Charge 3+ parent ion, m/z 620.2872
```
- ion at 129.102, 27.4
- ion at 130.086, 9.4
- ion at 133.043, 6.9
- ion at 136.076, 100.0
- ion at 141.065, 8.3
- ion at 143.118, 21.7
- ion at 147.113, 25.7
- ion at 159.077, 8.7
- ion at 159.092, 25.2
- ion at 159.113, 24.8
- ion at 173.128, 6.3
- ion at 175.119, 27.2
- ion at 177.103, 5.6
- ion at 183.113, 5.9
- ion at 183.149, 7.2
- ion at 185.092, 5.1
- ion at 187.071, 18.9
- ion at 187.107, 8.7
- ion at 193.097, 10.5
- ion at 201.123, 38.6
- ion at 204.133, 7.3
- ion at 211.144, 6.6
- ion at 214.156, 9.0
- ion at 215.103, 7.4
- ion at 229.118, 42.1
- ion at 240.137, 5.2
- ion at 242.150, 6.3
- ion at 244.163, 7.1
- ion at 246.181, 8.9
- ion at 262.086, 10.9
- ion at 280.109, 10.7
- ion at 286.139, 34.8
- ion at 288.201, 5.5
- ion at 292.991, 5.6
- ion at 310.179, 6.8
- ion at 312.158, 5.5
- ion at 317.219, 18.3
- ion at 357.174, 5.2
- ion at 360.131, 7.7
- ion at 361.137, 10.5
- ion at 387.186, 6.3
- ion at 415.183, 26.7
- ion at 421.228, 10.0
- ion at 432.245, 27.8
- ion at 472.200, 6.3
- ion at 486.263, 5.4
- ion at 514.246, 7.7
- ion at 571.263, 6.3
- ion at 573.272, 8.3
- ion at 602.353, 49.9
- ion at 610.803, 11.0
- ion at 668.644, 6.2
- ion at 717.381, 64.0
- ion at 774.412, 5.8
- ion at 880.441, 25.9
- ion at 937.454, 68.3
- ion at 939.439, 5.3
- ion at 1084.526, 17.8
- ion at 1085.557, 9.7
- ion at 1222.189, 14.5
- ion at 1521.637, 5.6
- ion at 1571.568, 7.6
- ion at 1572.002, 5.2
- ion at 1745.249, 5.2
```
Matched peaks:
136.076 Imm-Y
937.454 y9
717.381 y7
602.353 y6
229.118 internal-VE
201.123 internal-VT
286.139 b3
432.245 y4
129.102 y1-18
415.183 b4
880.441 y8
147.113 y1
159.113 y3^2+
187.071 b2
317.219 y3
1084.526 y10
262.086 internal-TC(cam)
130.086 y1-17
246.181 y2
159.077 a2
187.107 internal-DV-28
514.246 b5
215.103 internal-DV
133.043 Imm-C(cam)
173.128 internal-VT-28
387.186 a4
183.113 internal-VT-18
357.174 internal-GIDA
Best candidate: ADVEVTC(cam)FGYDGIDAVK (very strong)
Modified residues: carbamidomethylation on C7 | Elemental formula: C81H123N19O29S | Calculated monoisotopic mass: 1857.8455 Da | Share of listed intensity explained: 69% | Bonds covered: 13 of 16 | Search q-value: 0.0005 | Neutral mass: 1857.840 Da | Order not shown by the fragments: A1-D2, T6-C7, G12-I13

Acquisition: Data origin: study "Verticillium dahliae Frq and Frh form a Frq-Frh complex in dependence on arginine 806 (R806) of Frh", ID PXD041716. Species sampled: Verticillium dahliae JR2. Sample details: strain: JR2; material: mycelium; medium: simulated xylem medium; time: 2 days; extract: GFP pull-down eluate. The digesting enzyme was trypsin. The experiment used Q Exactive HF as its mass spectrometer. Peaks come from MaxQuant's processed lists, in which most multiply charged fragments are given as 1+.